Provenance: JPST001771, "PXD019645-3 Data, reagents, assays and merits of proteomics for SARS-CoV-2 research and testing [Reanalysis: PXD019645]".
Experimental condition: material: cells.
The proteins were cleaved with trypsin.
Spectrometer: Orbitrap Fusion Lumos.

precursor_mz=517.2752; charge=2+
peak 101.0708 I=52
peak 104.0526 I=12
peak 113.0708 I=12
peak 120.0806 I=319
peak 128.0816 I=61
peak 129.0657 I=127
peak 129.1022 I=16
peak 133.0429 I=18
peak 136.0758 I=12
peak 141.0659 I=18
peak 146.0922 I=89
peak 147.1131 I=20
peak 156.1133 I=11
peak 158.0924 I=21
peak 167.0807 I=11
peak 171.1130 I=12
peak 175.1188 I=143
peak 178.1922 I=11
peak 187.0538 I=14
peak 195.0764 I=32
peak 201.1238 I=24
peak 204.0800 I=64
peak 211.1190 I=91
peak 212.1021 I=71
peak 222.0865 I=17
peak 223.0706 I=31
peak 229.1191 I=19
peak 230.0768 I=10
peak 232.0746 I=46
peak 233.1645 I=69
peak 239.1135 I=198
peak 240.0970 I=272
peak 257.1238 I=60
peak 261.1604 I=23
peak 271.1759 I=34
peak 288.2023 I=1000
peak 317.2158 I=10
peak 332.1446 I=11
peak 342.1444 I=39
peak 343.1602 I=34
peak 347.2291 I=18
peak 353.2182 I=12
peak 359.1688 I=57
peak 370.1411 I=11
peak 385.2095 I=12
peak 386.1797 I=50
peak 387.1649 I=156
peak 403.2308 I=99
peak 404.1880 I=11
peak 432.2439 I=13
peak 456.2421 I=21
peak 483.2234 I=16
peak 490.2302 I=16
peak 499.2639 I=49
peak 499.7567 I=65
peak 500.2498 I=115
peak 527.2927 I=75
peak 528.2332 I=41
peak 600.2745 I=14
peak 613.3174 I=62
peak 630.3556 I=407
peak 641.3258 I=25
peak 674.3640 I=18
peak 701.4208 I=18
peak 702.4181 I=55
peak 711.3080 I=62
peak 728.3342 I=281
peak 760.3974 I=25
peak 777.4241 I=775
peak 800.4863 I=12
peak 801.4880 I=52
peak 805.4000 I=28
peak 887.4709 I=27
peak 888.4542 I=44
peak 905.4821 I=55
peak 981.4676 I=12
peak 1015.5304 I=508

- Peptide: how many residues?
  8 residues in total.

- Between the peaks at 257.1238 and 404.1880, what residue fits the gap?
  The distance between the peaks is 147.0642, which fits the residue mass of phenylalanine (F), 147.0684.

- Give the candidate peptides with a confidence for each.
  QQFLNDLR (0.99)

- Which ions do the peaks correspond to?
  101.0708 [a1] | 120.0806 [immonium F] | 158.0924 [y1-NH3] | 175.1188 [y1] | 201.1238 [internal DL-CO] | 229.1191 [internal DL] | 230.0768 [internal ND] | 233.1645 [internal FL-CO] | 239.1135 [b2-H2O] | 240.0970 [b2-NH3] | 257.1238 [b2] | 261.1604 [internal FL] | 271.1759 [y2-NH3] | 288.2023 [y2] | 343.1602 [internal LND] | 386.1797 [b3-H2O] | 387.1649 [b3-NH3] | 403.2308 [y3] | 404.1880 [b3] | 456.2421 [internal LNDL] | 490.2302 [internal FLND] | 499.2639 [b4-H2O] | 500.2498 [b4-NH3] | 630.3556 [y5] | 728.3342 [b6-H2O] | 760.3974 [y6-NH3] | 777.4241 [y6] | 887.4709 [y7-H2O] | 888.4542 [y7-NH3] | 905.4821 [y7]
Further peaks fit a co-eluting peptide: C[Carbamidomethyl]AVGLVDAVK, charge 2, m/z 516.28; its peaks: 147.1131 [y1] | 232.0746 [b2] | 317.2158 [y3] | 432.2439 [y4] | 701.4208 [y7] | 800.4863 [y8]